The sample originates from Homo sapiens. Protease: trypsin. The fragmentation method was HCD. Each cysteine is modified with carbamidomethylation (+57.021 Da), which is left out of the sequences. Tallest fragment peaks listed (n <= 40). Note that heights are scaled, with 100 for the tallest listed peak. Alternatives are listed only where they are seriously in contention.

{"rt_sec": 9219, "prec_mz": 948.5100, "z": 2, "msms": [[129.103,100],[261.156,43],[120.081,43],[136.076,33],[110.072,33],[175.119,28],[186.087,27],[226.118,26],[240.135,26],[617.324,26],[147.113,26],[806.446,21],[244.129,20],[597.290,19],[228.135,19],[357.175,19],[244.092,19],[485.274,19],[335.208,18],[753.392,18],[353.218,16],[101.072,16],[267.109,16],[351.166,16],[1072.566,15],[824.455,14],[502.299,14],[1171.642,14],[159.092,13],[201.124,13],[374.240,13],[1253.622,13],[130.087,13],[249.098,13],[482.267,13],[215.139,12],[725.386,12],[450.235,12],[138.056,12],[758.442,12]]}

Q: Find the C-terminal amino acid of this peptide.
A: It is lysine (K).

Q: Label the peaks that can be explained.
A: immonium Q (101.072), y1-H2O (129.103), y1-NH3 (130.087), y1 (147.113), int(NL) (228.135), b2 (240.135), int(EN) (244.092), y2-NH3 (244.129), y2 (261.156), b3-H2O (335.208), b3 (353.218), int(ENL) (357.175), y3 (374.240), b4 (482.267), y4-NH3 (485.274), y4 (502.299), b5 (597.290), y5 (617.324), b6 (725.386), b7-H2O (806.446), b7 (824.455), y9 (1072.566), y10 (1171.642)

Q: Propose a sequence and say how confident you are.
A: (pyro)-QKLEDKVENLVDQLNK
Est. probability: 99%

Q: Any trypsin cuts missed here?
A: Cleavage was missed after K2 and K6, for a total of 2.

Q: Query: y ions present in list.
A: y1, y2, y3, y4, y5, y9 and y10.